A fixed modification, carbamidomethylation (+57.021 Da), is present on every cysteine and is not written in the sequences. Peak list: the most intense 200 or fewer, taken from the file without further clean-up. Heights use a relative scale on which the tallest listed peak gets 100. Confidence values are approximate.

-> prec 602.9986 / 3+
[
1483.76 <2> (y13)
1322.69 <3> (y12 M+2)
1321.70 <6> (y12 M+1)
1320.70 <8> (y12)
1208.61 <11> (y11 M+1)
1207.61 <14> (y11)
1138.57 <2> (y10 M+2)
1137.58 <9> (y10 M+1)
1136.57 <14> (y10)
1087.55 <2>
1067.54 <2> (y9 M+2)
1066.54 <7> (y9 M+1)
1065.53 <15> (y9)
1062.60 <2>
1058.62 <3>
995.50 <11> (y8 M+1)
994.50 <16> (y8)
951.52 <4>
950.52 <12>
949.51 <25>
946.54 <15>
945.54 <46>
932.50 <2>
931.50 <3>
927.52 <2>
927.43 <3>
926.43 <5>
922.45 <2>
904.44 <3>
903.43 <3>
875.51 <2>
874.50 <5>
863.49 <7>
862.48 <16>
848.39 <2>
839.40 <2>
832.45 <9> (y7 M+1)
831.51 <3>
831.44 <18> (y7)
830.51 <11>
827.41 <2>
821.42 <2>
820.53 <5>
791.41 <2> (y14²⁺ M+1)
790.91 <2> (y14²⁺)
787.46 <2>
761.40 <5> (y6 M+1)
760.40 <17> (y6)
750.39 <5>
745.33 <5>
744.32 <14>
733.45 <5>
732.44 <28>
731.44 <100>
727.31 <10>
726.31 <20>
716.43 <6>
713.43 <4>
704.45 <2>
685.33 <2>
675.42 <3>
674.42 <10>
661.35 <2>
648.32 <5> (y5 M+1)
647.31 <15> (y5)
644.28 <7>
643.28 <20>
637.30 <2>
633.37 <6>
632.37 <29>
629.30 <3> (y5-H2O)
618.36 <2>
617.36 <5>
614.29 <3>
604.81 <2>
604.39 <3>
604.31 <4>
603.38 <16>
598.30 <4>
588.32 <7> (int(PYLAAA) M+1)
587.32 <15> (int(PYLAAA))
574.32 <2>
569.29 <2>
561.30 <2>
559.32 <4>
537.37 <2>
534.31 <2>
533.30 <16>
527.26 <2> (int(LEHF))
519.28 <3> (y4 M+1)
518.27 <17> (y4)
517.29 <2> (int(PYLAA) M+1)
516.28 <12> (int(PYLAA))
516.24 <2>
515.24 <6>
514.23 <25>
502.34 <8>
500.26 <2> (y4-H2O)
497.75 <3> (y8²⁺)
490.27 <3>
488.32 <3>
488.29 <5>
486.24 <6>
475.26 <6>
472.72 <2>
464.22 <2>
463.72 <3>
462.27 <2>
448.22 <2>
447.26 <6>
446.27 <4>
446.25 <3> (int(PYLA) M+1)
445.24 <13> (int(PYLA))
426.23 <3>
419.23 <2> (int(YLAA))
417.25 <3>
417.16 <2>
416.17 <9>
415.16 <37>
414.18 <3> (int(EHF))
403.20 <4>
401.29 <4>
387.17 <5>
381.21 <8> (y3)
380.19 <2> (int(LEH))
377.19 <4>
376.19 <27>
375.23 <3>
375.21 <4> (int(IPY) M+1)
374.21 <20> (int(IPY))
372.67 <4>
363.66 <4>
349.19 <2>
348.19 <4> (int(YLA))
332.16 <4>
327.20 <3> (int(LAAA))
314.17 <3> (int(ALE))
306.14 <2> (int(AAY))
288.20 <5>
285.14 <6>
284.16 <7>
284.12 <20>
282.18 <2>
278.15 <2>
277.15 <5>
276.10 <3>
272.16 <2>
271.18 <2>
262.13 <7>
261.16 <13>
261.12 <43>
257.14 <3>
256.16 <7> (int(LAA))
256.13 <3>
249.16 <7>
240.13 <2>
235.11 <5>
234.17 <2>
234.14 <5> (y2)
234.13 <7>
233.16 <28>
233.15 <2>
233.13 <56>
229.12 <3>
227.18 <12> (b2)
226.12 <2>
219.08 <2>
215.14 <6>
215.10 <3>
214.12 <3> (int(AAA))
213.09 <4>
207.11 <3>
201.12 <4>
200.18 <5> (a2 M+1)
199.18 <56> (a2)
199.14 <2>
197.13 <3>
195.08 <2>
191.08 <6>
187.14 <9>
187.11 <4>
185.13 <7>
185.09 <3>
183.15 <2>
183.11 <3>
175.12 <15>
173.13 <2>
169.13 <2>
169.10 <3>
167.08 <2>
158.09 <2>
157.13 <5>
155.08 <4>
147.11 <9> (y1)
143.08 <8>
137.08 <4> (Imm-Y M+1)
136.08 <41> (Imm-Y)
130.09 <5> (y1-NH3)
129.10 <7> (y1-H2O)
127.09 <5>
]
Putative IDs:
* LIPYLAAAYALEHFSK [firm]
Modified residues: none; Molecular formula: C88H131N19O22; Calculated mass: 1805.9716 Da; Intensity explained: 31%; Order taken from the database: none

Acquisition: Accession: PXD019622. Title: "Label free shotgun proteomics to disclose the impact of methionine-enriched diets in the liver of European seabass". Sample species: Dicentrarchus labrax. Sample conditions: material: liver; time: 85 days of feeding. For digestion, trypsin was used. Instrument for these spectra: Q Exactive.